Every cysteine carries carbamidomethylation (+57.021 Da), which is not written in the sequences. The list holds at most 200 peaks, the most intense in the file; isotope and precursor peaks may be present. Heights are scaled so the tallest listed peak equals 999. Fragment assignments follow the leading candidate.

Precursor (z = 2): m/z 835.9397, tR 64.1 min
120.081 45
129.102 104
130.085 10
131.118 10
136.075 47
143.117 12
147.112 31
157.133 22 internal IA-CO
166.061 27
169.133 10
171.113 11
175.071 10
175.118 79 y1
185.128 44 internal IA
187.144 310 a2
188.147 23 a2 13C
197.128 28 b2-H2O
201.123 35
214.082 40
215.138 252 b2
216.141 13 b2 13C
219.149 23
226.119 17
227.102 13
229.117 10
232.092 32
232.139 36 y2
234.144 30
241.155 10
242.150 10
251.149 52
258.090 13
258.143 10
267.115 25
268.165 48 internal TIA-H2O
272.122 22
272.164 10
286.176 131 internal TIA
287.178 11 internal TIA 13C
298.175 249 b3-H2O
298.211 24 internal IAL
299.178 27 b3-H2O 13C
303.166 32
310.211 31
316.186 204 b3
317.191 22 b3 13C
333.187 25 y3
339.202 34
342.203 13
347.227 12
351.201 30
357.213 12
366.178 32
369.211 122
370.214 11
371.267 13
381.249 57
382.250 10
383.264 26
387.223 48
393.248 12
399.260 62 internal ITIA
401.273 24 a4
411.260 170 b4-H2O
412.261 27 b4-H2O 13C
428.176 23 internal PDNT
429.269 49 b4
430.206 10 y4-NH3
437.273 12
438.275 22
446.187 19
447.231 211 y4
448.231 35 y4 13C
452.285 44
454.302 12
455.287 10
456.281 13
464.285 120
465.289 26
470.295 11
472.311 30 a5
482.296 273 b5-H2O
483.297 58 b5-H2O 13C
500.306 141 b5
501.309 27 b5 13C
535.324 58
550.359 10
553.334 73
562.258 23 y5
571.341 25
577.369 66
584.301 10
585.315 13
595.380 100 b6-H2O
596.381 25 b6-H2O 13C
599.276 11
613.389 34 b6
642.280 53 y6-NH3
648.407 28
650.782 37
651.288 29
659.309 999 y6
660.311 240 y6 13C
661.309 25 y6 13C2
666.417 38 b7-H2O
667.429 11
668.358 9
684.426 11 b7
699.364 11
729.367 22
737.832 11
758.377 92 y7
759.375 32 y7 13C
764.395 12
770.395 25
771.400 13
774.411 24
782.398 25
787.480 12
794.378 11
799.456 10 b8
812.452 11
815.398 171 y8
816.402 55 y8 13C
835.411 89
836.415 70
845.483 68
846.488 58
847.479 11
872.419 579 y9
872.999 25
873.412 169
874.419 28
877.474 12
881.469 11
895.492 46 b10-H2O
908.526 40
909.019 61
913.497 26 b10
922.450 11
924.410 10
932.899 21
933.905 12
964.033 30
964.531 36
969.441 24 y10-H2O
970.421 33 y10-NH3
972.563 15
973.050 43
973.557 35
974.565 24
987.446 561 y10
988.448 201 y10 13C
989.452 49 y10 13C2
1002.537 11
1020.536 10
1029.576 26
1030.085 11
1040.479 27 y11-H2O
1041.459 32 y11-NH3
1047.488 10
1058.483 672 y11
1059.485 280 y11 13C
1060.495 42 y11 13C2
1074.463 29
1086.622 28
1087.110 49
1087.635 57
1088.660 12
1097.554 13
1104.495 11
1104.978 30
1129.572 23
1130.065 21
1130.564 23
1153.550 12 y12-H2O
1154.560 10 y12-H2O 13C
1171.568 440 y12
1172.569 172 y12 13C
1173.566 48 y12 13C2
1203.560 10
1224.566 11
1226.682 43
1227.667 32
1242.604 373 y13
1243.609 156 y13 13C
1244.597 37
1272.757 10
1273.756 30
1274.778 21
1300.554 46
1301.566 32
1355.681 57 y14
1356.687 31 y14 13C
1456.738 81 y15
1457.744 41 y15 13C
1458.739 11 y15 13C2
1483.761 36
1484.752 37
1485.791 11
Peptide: TITIALADGGVPDNTGR, near certain, 99%
PTMs: none
Chemical formula: C70H119N21O26
Intensity explained: 70%
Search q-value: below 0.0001
Organism: Nasonia vitripennis
Measured neutral mass: 1669.865 Da
Probable second peptide in the scan: SSGVDIQAGDSLVSVIKPAVSSTKR, 3+, precursor 834.46. Ions: b2 175.07, b3 232.09, b5 446.19, y8 845.48, y12 1272.76

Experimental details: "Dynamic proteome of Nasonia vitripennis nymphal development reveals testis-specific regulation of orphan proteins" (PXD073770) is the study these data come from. This sample is of Nasonia vitripennis origin. Digested with trypsin. Instrument of acquisition: Q Exactive HF.